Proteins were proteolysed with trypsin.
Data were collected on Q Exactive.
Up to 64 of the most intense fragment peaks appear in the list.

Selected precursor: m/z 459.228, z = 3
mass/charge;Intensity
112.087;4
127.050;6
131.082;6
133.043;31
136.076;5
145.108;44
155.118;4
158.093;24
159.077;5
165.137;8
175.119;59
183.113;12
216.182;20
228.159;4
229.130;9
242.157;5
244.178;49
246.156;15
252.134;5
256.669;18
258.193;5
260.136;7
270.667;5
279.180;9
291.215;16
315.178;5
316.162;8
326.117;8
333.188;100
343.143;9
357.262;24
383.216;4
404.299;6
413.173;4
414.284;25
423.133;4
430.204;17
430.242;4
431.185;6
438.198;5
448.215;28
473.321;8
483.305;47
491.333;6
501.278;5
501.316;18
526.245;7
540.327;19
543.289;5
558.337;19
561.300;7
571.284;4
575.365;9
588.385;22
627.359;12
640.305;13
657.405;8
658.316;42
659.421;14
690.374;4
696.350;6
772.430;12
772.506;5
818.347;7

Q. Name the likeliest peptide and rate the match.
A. [iTRAQ4plex]-VIGSGC[Carbamidomethyl]N[Ammonia-loss]LDSAR - 90%

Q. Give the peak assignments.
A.
R-NH3 immonium: 112.087
internal-SA-CO: 131.082
C(cam) immonium: 133.043
cleaved tag: 145.108
y1-NH3+: 158.093
internal-SA: 159.077
y1+: 175.119
a1+: 216.182
y2-NH3+: 229.130
b1+: 244.178
y2+: 246.156
y3-H2O+: 315.178
y3-NH3+: 316.162
y3+: 333.188
b2+: 357.262
b3+: 414.284
y4-H2O+: 430.204
y4-NH3+: 431.185
y4+: 448.215
a4+: 473.321
b4-H2O+: 483.305
b4+: 501.316
b5-H2O+: 540.327
y5-H2O+: 543.289
b5+: 558.337
y5+: 561.300
y6-H2O+: 640.305
y6+: 658.316
y7+: 818.347

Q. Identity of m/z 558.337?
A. At m/z 558.337: b5+, corresponding to the first 5 residues (VIGSG), charge 1+.

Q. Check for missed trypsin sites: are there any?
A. None present.

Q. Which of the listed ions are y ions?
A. y1, y2, y3, y4, y5, y6 and y7.

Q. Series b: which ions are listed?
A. b1, b2, b3, b4 and b5.